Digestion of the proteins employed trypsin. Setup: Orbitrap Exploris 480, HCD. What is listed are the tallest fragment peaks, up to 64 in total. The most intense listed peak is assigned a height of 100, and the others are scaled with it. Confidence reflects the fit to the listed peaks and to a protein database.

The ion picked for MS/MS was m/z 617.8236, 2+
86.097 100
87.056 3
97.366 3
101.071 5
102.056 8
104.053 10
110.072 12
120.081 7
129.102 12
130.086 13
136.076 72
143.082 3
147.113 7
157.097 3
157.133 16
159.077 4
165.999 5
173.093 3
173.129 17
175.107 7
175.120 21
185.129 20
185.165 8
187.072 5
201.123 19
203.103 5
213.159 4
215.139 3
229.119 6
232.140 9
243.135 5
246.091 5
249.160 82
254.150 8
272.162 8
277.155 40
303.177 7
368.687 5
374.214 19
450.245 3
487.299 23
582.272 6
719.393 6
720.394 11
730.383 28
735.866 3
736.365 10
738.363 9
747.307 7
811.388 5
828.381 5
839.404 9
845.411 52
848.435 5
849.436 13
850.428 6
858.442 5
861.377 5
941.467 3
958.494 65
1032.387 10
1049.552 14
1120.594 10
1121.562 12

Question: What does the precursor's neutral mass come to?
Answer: 1233.633 Da = 2 × (m/z − 1.00728).

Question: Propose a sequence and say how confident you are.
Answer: LYLDNELAAGR, probability 0.99

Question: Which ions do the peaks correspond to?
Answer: 86.097 Imm-L/I, 249.160 a2+, 136.076 Imm-Y, 958.494 y9+, 845.411 y8+, 277.155 b2+, 730.383 y7+, 487.299 y5+, 175.120 y1+, 185.129 internal LA, 374.214 y4+, 201.123 internal LD-CO, 157.133 internal LA-CO, 1121.562 y10+, 232.140 y2+, 102.056 Imm-E, 303.177 y3+, 229.119 internal LD, 828.381 y8-NH3+, 243.135 internal EL, 215.139 internal EL-CO, 87.056 Imm-N, 143.082 internal AA, 941.467 y9-NH3+

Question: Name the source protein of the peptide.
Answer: Poly-beta-hydroxybutyrate polymerase domain protein (Pden_5103, A1BCB9), residues 451 to 461.